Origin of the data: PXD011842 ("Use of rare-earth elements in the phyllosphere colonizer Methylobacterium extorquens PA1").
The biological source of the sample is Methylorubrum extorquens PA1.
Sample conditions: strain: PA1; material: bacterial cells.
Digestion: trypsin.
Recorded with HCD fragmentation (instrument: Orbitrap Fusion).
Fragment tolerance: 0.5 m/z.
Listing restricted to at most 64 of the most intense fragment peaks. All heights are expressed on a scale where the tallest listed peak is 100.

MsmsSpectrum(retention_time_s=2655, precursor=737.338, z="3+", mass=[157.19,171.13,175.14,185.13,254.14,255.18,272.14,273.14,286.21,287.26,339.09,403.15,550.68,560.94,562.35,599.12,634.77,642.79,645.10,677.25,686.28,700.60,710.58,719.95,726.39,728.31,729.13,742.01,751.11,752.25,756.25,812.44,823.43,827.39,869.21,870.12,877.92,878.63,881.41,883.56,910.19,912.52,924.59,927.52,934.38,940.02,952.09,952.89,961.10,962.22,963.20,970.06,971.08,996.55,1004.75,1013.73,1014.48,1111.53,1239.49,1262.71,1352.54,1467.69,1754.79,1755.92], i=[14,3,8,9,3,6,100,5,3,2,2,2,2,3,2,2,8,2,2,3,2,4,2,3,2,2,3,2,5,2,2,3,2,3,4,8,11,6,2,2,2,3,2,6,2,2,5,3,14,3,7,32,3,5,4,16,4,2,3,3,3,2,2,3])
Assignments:
  175.14 y1
  272.14 y2
  1111.53 y8
  812.44 y12^2
  870.12 y13^2
  927.52 y14^2
  963.20 y15^2
  1013.73 y16^2
  185.13 b2
  286.21 b3
  1262.71 b11
  751.11 b13^2
  912.52 b15^2
  970.06 b16^2
  254.14 y2-H2O
  255.18 y2-NH3
  742.01 b13-H2O^2
  823.43 b14-H2O^2
  961.10 b16-H2O^2
  157.19 a2 or y1-H2O
Candidates:
#1 ALTADDLQDRYHTYC[+57.0215]DPR (0.99)
Formula: C93H140N28O33S
Theoretical neutral mass: 2208.9858 Da
Explained intensity: 64%
Cleavages seen: 11 of 17
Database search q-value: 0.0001
Measured neutral mass: 2208.992 Da